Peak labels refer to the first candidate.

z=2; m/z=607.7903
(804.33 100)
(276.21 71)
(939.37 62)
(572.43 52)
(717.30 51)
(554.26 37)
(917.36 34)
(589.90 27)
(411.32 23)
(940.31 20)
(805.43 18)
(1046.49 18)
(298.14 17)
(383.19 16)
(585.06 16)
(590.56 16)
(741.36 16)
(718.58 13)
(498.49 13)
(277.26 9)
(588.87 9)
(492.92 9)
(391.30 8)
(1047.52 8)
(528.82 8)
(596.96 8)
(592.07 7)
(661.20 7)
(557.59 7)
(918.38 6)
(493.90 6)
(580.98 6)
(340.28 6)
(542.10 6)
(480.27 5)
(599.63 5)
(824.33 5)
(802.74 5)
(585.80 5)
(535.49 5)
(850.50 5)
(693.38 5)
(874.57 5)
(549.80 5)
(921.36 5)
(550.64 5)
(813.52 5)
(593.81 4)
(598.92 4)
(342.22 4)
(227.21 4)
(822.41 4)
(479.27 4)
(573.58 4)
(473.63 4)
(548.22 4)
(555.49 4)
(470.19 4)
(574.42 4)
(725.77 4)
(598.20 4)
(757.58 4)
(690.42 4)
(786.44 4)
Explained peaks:
276.21 → y2
298.14 → b3
383.19 → a4
391.30 → y3
411.32 → b4
480.27 → b5-H2O
554.26 → y4
572.43 → y9++
598.92 → p-H2O++
717.30 → y5
786.44 → y6-H2O
804.33 → y6
805.43 → y6 13C
824.33 → b7
917.36 → y7
918.38 → y7 13C
921.36 → b8-H2O
939.37 → b8
940.31 → b8 13C
1046.49 → y8
1047.52 → y8 13C
Rank 1: APEISYYDTR
Chance of being right: 99%
Competing matches: none close
Elemental formula: C54H79N13O19 | Theoretical neutral mass: 1213.5615 Da | Mass error: +3.7 ppm | Matched intensity: 66% | Backbone bonds with an ion: 8 of 9 | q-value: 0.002 | Taxon: Trypanosoma brucei | Stretches of unproven order: T9-R10

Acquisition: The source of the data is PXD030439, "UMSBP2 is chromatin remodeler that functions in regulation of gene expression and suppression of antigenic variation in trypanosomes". Sample organism: Trypanosoma brucei. The study examines whether the Trypanosoma brucei zinc-finger protein UMSBP2 acts as a chromatin remodeler. Proteins binding UMSBP2 were captured from cell lysate on an affinity column carrying UMSBP2, eluted with high salt, separated by SDS-PAGE, and gel bands were identified by LC-MS/MS. The sample: material: cell lysate; treatment: affinity pull-down with TbUMSBP2 bait; extract: high-salt eluate, SDS-PAGE gel band, tryptic digest. Peptides were produced with trypsin as the protease. Mass spectrometer LTQ Orbitrap, fragmentation CID. Fragments were measured at unit resolution, so match them within 0.5 m/z.